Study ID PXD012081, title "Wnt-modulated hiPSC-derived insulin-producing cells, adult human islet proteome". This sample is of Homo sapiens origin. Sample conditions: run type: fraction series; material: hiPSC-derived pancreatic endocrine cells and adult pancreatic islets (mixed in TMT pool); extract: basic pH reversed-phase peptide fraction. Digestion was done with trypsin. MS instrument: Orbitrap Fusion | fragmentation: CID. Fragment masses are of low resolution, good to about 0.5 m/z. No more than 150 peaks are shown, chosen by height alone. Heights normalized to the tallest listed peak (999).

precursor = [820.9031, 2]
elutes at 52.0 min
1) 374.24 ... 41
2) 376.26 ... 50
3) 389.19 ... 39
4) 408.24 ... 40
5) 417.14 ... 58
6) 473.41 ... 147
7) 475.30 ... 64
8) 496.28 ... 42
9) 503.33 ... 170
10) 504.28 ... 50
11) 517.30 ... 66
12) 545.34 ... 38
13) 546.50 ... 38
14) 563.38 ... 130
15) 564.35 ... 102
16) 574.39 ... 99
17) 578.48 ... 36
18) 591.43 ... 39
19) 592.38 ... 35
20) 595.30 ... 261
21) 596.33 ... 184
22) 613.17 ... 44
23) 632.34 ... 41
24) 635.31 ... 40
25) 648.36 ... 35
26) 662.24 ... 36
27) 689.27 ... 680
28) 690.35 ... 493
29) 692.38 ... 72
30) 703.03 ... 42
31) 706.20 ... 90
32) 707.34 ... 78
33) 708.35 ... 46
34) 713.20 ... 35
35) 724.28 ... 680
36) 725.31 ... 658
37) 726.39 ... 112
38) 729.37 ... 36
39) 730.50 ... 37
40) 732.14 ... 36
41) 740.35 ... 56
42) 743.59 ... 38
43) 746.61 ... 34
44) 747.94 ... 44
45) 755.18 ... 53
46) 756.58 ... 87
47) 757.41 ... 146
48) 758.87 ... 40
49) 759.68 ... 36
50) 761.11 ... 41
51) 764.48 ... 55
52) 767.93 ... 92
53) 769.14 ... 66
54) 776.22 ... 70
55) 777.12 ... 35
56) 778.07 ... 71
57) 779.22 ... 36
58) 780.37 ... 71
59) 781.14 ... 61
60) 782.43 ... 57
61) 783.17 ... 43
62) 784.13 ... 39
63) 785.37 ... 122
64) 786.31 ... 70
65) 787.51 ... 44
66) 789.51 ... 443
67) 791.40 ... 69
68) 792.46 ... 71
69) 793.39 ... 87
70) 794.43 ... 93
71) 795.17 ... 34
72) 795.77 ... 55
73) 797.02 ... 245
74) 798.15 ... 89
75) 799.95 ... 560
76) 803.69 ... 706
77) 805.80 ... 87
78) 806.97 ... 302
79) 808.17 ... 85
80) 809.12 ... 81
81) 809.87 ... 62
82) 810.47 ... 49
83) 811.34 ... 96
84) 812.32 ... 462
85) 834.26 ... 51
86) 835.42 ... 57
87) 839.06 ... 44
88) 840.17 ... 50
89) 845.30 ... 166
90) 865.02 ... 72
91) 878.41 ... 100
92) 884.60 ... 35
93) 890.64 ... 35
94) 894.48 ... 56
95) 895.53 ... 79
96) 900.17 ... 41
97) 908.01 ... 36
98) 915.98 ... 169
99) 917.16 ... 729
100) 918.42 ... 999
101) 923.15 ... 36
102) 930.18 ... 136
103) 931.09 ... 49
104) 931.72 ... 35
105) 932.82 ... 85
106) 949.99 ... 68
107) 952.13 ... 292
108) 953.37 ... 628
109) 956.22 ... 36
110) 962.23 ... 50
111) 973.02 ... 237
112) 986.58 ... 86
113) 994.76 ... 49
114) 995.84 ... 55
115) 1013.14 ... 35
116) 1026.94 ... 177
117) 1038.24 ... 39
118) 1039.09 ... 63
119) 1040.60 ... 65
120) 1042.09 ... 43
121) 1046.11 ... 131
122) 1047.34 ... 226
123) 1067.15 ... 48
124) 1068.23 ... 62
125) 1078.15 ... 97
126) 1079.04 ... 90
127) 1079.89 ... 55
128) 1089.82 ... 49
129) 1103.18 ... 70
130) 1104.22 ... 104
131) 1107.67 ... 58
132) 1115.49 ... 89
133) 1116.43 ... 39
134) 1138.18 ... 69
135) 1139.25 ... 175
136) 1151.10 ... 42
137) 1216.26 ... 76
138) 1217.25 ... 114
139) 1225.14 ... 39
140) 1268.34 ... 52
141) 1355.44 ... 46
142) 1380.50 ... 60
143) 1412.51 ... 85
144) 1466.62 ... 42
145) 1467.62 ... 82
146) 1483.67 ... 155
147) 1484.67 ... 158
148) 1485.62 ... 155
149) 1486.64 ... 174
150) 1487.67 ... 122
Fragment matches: 917.16 = b7, 724.28 = y6, 689.27 = b5, 812.32 = precursor-H2O 2+, 595.30 = y5, 503.33 = b3, 574.39 = b4, 706.20 = y6-H2O, 475.30 = a3, 504.28 = b3 isotope, 1466.62 = b12, 374.24 = b2
Proposed peptide: (tmt)-GSEADIDEGLYSR
Match probability: 99%
Other possibilities: -
Elemental formula: C66[13C]4H110N17[15N]O27
Share of listed intensity explained: 19%
Cleavages seen: 7 of 12
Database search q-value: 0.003
Protein: Ubiquitin-like modifier-activating enzyme 1 (UBA1, P22314)
Residues: 45-57
Protein's organism: Homo sapiens
Peptide ends: one end was not made by the enzyme
Residues the ladder does not order: G1-S2, I6-D7, G9-S12